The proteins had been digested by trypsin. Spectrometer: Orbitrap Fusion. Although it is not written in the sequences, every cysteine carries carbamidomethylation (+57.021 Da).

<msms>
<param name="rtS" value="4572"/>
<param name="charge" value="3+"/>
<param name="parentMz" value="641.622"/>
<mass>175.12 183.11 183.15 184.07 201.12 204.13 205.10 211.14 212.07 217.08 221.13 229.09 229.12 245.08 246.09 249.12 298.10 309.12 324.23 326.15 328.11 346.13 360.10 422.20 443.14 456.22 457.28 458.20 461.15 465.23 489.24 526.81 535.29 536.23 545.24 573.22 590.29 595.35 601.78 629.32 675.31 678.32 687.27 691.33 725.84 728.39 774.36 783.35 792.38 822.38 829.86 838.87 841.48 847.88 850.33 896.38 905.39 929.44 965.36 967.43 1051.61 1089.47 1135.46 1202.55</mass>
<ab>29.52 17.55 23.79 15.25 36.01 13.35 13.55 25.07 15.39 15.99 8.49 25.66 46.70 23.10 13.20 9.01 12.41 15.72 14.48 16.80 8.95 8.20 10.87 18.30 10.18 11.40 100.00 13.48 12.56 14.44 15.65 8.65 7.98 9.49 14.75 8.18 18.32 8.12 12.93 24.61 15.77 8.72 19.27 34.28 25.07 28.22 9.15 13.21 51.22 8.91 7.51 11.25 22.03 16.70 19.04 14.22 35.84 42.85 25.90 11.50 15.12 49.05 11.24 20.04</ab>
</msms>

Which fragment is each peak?
- y8, 792.38
- y10, 1089.47
- b2, 229.12
- y9, 929.44
- a2, 201.12
- y16(2+), 905.39
- y7, 691.33
- y1, 175.12
- y13(2+), 725.84
- int. DE, 245.08
- y11, 1202.55
- y6, 590.29
- y15(2+), 847.88
- int. DT, 217.08
- y12(2+), 675.31
- y5, 489.24
- y10(2+), 545.24
- y9(2+), 465.23
- y16-18(2+), 896.38
- y14(2+), 783.35
- y11(2+), 601.78
- int. DEDT, 461.15
- int. CH, 298.10
- y9-18(2+), 456.22
- y15-18(2+), 838.87
- int. DED, 360.10
- y10-18(2+), 536.23
- y14-18(2+), 774.36
- int. TF, 249.12
- int. TF-28, 221.13

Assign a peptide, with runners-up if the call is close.
IDEDTFLCHTTTGGAER - 0.99
Likely co-fragmented peptide: NNPLLVGDPGVGK (2+, m/z 640.35): y2 204.13, b2 229.09, b3 326.15, y5 457.28, y7 629.32, y8 728.39, y9 841.48, y11 1051.61